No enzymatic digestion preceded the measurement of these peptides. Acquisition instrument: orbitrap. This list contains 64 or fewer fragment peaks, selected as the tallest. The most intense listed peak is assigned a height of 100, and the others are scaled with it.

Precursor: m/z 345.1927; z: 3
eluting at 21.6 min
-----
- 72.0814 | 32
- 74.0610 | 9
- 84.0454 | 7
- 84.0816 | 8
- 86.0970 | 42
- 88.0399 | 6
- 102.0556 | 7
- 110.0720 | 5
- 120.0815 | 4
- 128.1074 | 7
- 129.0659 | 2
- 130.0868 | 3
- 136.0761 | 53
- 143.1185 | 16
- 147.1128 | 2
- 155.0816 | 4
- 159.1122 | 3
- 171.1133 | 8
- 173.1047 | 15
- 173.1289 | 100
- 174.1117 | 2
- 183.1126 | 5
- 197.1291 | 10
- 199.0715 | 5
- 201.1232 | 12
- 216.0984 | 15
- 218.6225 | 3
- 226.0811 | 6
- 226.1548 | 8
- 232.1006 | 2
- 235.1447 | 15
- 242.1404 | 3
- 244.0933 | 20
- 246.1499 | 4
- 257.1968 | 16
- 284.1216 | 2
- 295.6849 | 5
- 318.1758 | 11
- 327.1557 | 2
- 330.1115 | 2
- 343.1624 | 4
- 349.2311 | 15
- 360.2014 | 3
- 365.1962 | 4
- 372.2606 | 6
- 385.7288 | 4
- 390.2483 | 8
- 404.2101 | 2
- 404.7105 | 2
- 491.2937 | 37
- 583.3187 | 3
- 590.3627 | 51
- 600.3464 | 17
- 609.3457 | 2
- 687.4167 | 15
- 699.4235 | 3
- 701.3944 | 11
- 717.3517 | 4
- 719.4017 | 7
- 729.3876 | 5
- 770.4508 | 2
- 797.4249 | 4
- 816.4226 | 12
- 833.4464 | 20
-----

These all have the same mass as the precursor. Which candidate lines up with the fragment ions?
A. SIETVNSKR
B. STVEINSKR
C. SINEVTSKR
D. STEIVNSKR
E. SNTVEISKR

Option C: SINEVTSKR.

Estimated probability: 0.99
Explained peaks: [(72.08, "Imm-V"), (74.06, "Imm-T"), (84.05, "Imm-E-H2O"), (84.08, "Imm-K-NH3"), (86.10, "Imm-L/I"), (102.06, "Imm-E"), (173.13, "a2"), (183.11, "b2-H2O"), (201.12, "b2"), (216.10, "int(NE-CO)"), (226.08, "int(NE-H2O)"), (244.09, "int(NE)"), (246.15, "y4^2"), (295.68, "y5^2"), (343.16, "int(NEV)"), (360.20, "y6^2"), (390.25, "y3"), (491.29, "y4"), (590.36, "y5"), (701.39, "y6-H2O"), (719.40, "y6"), (816.42, "y7-NH3"), (833.45, "y7")]